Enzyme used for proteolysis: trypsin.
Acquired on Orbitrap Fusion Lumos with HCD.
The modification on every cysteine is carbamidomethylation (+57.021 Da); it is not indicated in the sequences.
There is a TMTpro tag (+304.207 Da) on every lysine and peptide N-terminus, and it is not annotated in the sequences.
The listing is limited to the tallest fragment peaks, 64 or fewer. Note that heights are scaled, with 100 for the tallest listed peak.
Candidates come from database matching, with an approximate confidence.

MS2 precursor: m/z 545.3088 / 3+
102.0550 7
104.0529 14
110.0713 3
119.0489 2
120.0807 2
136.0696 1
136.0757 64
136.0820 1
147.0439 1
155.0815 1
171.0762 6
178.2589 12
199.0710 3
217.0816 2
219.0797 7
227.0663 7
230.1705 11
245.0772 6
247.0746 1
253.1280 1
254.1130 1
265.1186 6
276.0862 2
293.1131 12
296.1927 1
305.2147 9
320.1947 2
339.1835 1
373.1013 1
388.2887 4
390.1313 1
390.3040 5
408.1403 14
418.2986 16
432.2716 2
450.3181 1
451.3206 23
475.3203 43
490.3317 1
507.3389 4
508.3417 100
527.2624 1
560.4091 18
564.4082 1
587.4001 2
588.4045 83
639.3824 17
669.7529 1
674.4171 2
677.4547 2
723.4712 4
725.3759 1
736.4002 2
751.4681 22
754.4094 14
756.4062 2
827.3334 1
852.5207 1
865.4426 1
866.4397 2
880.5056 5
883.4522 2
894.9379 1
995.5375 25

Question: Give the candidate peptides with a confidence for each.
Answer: {"LGIYEDMGK": 0.99}

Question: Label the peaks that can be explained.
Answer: 508.34 = y2, 588.40 = b3, 136.08 = immonium Y, 475.32 = b2, 995.54 = b6, 451.32 = y1, 751.47 = b4, 560.41 = a3, 639.38 = y3, 418.30 = b1, 104.05 = immonium M, 754.41 = y4, 408.14 = int. YED, 293.11 = int. YE, 305.21 = cleaved tag, 219.08 = int. DM-CO, 102.06 = immonium E, 227.07 = int. ED-H2O, 265.12 = int. YE-CO, 245.08 = int. ED, 390.30 = a1, 880.51 = b5, 723.47 = a4, 736.40 = y4-H2O, 320.19 = y3 2+, 883.45 = y5, 217.08 = int. ED-CO, 390.13 = int. YED-H2O, 865.44 = y5-H2O, 852.52 = a5, 247.07 = int. DM, 490.33 = y2-H2O

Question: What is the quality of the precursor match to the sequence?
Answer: Theoretical m/z = 545.3087, thus error = +0.2 ppm.